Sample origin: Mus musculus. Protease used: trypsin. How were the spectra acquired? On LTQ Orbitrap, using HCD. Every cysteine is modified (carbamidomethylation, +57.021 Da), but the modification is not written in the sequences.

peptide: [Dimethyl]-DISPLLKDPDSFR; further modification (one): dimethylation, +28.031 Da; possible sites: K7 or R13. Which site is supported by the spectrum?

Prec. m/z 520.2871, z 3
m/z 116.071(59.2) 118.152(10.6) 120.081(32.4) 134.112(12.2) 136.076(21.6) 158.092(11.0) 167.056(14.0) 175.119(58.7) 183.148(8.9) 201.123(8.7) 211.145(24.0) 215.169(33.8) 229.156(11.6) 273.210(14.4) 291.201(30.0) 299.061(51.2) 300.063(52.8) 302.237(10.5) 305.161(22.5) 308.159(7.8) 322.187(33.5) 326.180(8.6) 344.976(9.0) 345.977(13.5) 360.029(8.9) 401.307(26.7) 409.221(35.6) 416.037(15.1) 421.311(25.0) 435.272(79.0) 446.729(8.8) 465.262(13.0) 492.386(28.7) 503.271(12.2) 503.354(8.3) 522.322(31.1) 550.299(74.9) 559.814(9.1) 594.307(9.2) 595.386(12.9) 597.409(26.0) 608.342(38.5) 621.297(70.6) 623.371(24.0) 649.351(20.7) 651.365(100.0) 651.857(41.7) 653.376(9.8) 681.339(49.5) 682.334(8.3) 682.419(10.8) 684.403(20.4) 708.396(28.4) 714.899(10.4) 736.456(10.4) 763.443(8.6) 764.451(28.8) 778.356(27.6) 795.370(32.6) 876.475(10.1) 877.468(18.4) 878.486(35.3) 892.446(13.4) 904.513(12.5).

The answer is K7, corresponding to [Dimethyl]-DISPLLK[Dimethyl]DPDSFR. The ions y_1 at 175.119, y_3 at 409.221 and y_5 at 621.297 fit K7 and not R13.

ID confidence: 0.90
Marked peaks: 175.119 [y_1] | 322.187 [y_2] | 409.221 [y_3] | 621.297 [y_5] | 892.446 [y_7] | 446.729 [y_7^2] | 503.271 [y_8^2] | 559.814 [y_9^2] | 608.342 [y_10^2] | 651.857 [y_11^2] | 708.396 [y_12^2] | 158.092 [y_1-NH3] | 305.161 [y_2-NH3] | 116.071 [a_1] | 229.156 [a_2] | 120.081 [F immonium]